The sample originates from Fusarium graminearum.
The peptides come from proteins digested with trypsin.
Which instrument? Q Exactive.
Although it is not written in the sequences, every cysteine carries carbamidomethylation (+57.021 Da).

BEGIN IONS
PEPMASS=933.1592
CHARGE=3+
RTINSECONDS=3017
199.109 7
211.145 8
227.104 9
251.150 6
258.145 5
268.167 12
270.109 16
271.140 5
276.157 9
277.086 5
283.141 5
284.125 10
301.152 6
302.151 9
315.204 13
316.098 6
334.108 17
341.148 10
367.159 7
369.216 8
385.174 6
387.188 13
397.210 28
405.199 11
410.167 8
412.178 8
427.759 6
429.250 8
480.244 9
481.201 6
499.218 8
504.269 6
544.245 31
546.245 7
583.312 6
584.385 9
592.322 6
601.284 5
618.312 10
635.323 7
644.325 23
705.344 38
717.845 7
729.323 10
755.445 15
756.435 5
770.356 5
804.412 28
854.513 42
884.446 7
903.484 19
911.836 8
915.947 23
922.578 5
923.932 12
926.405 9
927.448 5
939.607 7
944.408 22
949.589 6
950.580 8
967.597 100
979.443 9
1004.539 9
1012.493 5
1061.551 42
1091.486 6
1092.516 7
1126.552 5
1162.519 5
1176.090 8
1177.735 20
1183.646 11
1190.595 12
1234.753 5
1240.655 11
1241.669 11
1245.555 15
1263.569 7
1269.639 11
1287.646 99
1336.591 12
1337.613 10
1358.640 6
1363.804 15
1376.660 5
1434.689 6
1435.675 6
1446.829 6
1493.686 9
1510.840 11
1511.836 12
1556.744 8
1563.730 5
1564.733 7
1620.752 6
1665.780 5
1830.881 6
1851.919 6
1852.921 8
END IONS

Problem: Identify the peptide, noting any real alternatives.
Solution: {"KAALTVGNVLPLGEM[Oxidation]PEGTVVSNVEEK": "99%"}

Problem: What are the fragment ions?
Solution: 276.157 y2 | 405.199 y3 | 504.269 y4 | 618.312 y5 | 705.344 y6 | 804.412 y7 | 903.484 y8 | 1004.539 y9 | 1061.551 y10 | 1190.595 y11 | 1287.646 y12 | 644.325 y12^2 | 1434.689 y13 | 717.845 y13^2 | 1563.730 y14 | 1620.752 y15 | 1830.881 y17 | 915.947 y17^2 | 584.385 b6 | 755.445 b8 | 854.513 b9 | 427.759 b9^2 | 967.597 b10 | 1177.735 b12 | 1234.753 b13 | 1363.804 b14 | 1510.840 b15 | 258.145 y2-H2O | 387.188 y3-H2O | 601.284 y5-NH3 | 1269.639 y12-H2O | 635.323 y12-H2O^2 | 1556.744 y15-CH4SO | 369.216 b8-H2O^2 | 949.589 b10-H2O | 1446.829 b15-CH4SO | 939.607 a10 | 911.836 precursor-CH4SO^3 | 199.109 PE-CO internal | 211.145 LP internal | 227.104 PE internal | 268.167 PLG internal | 271.140 VGN internal | 277.086 EM[Oxidation] internal | 283.141 VSN-H2O internal | 284.125 PEG internal | 301.152 VSN internal | 316.098 GEM[Oxidation]-H2O internal | 334.108 GEM[Oxidation] internal | 385.174 PEGT internal | 397.210 PLGE internal | 544.245 PLGEM[Oxidation] internal | 583.312 PEGTVV internal | 1511.836 b15 13C | 1564.733 y14 13C

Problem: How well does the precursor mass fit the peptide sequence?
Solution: Using the theoretical m/z of 933.1599, one obtains an error of -0.8 ppm.

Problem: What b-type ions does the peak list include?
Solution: b6, b8, b9, b10, b12, b13, b14 and b15.